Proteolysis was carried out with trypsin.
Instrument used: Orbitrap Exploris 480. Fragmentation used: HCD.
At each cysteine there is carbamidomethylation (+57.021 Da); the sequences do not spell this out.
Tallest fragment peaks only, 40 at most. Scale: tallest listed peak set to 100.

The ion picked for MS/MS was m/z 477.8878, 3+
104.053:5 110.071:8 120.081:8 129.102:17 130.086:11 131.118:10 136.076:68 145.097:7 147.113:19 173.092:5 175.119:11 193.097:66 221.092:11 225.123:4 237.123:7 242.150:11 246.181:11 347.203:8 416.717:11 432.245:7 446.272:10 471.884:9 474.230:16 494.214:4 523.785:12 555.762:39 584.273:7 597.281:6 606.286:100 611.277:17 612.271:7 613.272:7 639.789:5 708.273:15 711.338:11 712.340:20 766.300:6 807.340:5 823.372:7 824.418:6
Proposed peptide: GYTYDRDDVTAR
Estimated confidence: 99%
Mods: none; Elemental formula: C60H90N18O23; Theoretical neutral mass: 1430.6426 Da; Backbone bonds with an ion: 7 of 11; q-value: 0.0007; Species: Streptomyces albidoflavus; Neutral mass: 1430.642 Da; Stretches of unproven order: G1-Y2, R6-D8, T10-A11
Assignments: y1 = 175.119, y3 = 347.203, y4 = 446.272, y7++ = 416.717, y8++ = 474.230, y9++ = 555.762, y10++ = 606.286, b2 = 221.092, y10-H2O++ = 597.281, a2 = 193.097, parent-H2O+++ = 471.884, int(TA-CO) = 145.097, int(TA) = 173.092, immonium Y = 136.076